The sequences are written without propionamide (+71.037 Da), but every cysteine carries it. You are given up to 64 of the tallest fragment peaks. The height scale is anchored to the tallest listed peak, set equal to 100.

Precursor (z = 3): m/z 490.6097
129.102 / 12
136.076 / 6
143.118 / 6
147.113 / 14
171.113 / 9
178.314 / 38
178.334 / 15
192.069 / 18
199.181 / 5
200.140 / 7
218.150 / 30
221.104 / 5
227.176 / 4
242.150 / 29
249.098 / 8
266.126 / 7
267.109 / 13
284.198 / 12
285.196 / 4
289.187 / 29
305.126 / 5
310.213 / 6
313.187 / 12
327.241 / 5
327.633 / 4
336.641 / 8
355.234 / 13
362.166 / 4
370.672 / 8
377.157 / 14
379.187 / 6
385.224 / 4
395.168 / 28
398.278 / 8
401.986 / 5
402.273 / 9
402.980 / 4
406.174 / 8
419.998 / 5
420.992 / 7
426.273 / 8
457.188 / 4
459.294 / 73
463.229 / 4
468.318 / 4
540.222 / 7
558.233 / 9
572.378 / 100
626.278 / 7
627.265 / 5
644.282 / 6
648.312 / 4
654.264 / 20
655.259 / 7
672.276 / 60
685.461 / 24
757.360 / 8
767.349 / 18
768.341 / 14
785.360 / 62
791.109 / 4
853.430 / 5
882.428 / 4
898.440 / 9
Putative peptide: EHQYNLLLGLAAK (prob. 0.99)
PTMs: none; Calculated monoisotopic mass: 1468.8038 Da; Mass error: +2.3 ppm; Explained intensity: 76%; Bond coverage: 11 of 12; Precursor neutral mass: 1468.807 Da; Cleavage: one end was not made by the enzyme; Order not shown by the fragments: E1-H2
Peak labels:
129.102 / 12 "y1-H2O"
136.076 / 6 "imm. Y"
143.118 / 6 "LG-CO internal"
147.113 / 14 "y1"
171.113 / 9 "LG internal"
178.314 / 38 "n/a"
178.334 / 15 "n/a"
192.069 / 18 "n/a"
199.181 / 5 "LL-CO internal"
200.140 / 7 "y2-H2O"
218.150 / 30 "y2"
221.104 / 5 "n/a"
227.176 / 4 "LL internal"
242.150 / 29 "GLA internal"
249.098 / 8 "b2-H2O"
266.126 / 7 "HQ internal"
267.109 / 13 "b2"
284.198 / 12 "LLG internal"
285.196 / 4 "n/a"
289.187 / 29 "y3"
305.126 / 5 "n/a"
310.213 / 6 "n/a"
313.187 / 12 "GLAA internal"
327.241 / 5 "n/a"
327.633 / 4 "b5-H2O 2+"
336.641 / 8 "b5 2+"
355.234 / 13 "LGLA internal"
362.166 / 4 "n/a"
370.672 / 8 "n/a"
377.157 / 14 "b3-H2O"
379.187 / 6 "n/a"
385.224 / 4 "n/a"
395.168 / 28 "b3"
398.278 / 8 "n/a"
401.986 / 5 "n/a"
402.273 / 9 "y4"
402.980 / 4 "n/a"
406.174 / 8 "QYN internal"
419.998 / 5 "n/a"
420.992 / 7 "n/a"
426.273 / 8 "n/a"
457.188 / 4 "n/a"
459.294 / 73 "y5"
463.229 / 4 "n/a"
468.318 / 4 "n/a"
540.222 / 7 "b4-H2O"
558.233 / 9 "b4"
572.378 / 100 "y6"
626.278 / 7 "n/a"
627.265 / 5 "n/a"
644.282 / 6 "a5"
648.312 / 4 "n/a"
654.264 / 20 "b5-H2O"
655.259 / 7 "n/a"
672.276 / 60 "b5"
685.461 / 24 "y7"
757.360 / 8 "a6"
767.349 / 18 "b6-H2O"
768.341 / 14 "n/a"
785.360 / 62 "b6"
791.109 / 4 "n/a"
853.430 / 5 "n/a"
882.428 / 4 "n/a"
898.440 / 9 "b7"

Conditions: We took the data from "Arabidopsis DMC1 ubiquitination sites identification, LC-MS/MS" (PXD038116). Conditions of this sample: organism: Arabidopsis thaliana; material: recombinant DMC1 protein purified from Escherichia coli; treatment: in vitro ubiquitination assay. The protease here was trypsin. Data acquired on Orbitrap Fusion Lumos.